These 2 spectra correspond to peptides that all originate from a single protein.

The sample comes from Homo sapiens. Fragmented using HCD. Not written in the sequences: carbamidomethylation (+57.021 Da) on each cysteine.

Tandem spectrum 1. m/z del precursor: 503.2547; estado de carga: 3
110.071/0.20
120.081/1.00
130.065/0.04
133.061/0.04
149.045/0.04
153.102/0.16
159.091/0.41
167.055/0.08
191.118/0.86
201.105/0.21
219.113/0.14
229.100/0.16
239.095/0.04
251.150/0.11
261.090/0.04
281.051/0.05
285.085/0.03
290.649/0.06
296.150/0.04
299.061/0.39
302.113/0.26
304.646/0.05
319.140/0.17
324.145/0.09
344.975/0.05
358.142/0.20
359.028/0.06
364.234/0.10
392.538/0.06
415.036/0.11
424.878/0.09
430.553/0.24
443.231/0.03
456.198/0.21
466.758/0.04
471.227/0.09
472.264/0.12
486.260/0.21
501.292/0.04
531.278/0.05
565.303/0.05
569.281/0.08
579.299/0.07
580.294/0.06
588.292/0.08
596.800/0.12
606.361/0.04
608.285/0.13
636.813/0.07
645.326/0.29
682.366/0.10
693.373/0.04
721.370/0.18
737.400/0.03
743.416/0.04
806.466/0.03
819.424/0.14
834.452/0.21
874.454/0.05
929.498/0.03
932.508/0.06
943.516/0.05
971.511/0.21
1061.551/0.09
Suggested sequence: AFPMELHLIHWN
Confidence: very strong
Next best: none close
Annotation:
110.071/0.20 imm(H)
120.081/1.00 imm(F)
130.065/0.04 unknown
133.061/0.04 y1
149.045/0.04 unknown
153.102/0.16 unknown
159.091/0.41 imm(W)
167.055/0.08 unknown
191.118/0.86 a2
201.105/0.21 internal PM-CO
219.113/0.14 b2
229.100/0.16 internal PM
239.095/0.04 unknown
251.150/0.11 internal LH
261.090/0.04 internal ME
281.051/0.05 unknown
285.085/0.03 unknown
290.649/0.06 unknown
296.150/0.04 internal HW-CO
299.061/0.39 unknown
302.113/0.26 y2-NH3
304.646/0.05 unknown
319.140/0.17 y2
324.145/0.09 internal HW
344.975/0.05 unknown
358.142/0.20 internal PME
359.028/0.06 unknown
364.234/0.10 internal LHL
392.538/0.06 unknown
415.036/0.11 unknown
424.878/0.09 unknown
430.553/0.24 y10+++
443.231/0.03 unknown
456.198/0.21 y3
466.758/0.04 y7++
471.227/0.09 internal PMEL
472.264/0.12 unknown
486.260/0.21 unknown
501.292/0.04 internal HLIH
531.278/0.05 y8++
565.303/0.05 unknown
569.281/0.08 y4
579.299/0.07 unknown
580.294/0.06 unknown
588.292/0.08 y9-NH3++
596.800/0.12 y9++
606.361/0.04 unknown
608.285/0.13 internal PMELH
636.813/0.07 y10-NH3++
645.326/0.29 y10++
682.366/0.10 y5
693.373/0.04 unknown
721.370/0.18 internal PMELHL
737.400/0.03 unknown
743.416/0.04 unknown
806.466/0.03 unknown
819.424/0.14 y6
834.452/0.21 unknown
874.454/0.05 unknown
929.498/0.03 unknown
932.508/0.06 y7
943.516/0.05 unknown
971.511/0.21 unknown
1061.551/0.09 y8

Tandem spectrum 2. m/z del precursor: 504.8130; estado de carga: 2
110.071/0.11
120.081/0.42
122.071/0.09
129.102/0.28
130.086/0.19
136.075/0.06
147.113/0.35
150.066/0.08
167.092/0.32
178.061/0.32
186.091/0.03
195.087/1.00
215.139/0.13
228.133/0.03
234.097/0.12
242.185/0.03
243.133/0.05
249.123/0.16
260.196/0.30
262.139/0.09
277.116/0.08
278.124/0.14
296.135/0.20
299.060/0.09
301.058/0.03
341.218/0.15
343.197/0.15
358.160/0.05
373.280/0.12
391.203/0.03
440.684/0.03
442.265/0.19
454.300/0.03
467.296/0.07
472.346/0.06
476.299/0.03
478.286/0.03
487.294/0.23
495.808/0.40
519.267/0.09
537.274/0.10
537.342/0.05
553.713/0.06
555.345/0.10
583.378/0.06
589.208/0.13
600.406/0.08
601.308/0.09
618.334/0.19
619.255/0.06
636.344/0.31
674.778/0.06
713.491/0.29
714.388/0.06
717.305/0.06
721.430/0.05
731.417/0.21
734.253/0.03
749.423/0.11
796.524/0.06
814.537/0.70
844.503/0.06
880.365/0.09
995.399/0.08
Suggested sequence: GHTIQVILK
Confidence: very strong
Next best: none close
Annotation:
110.071/0.11 imm(H)
120.081/0.42 unknown
122.071/0.09 unknown
129.102/0.28 y1-H2O
130.086/0.19 y1-NH3
136.075/0.06 unknown
147.113/0.35 y1
150.066/0.08 unknown
167.092/0.32 a2
178.061/0.32 unknown
186.091/0.03 unknown
195.087/1.00 b2
215.139/0.13 internal TI
228.133/0.03 internal QV
234.097/0.12 unknown
242.185/0.03 y2-H2O
243.133/0.05 unknown
249.123/0.16 unknown
260.196/0.30 y2
262.139/0.09 unknown
277.116/0.08 unknown
278.124/0.14 b3-H2O
296.135/0.20 b3
299.060/0.09 unknown
301.058/0.03 unknown
341.218/0.15 internal IQV
343.197/0.15 internal TIQ
358.160/0.05 unknown
373.280/0.12 y3
391.203/0.03 b4-H2O
440.684/0.03 unknown
442.265/0.19 internal TIQV
454.300/0.03 internal IQVI
467.296/0.07 y8-H2O++
472.346/0.06 y4
476.299/0.03 y8++
478.286/0.03 unknown
487.294/0.23 unknown
495.808/0.40 parent-H2O++
519.267/0.09 b5-H2O
537.274/0.10 b5
537.342/0.05 unknown
553.713/0.06 unknown
555.345/0.10 unknown
583.378/0.06 y5-NH3
589.208/0.13 unknown
600.406/0.08 y5
601.308/0.09 unknown
618.334/0.19 b6-H2O
619.255/0.06 unknown
636.344/0.31 b6
674.778/0.06 unknown
713.491/0.29 y6
714.388/0.06 unknown
717.305/0.06 unknown
721.430/0.05 a7
731.417/0.21 b7-H2O
734.253/0.03 unknown
749.423/0.11 b7
796.524/0.06 y7-H2O
814.537/0.70 y7
844.503/0.06 b8-H2O
880.365/0.09 unknown
995.399/0.08 unknown

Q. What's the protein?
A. Carbonic anhydrase-related protein (CA8, P35219).

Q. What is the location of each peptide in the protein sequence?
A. GHTIQVILK (86-94), AFPMELHLIHWN (135-146).

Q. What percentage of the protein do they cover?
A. covered=21; length=290 residues; coverage=7%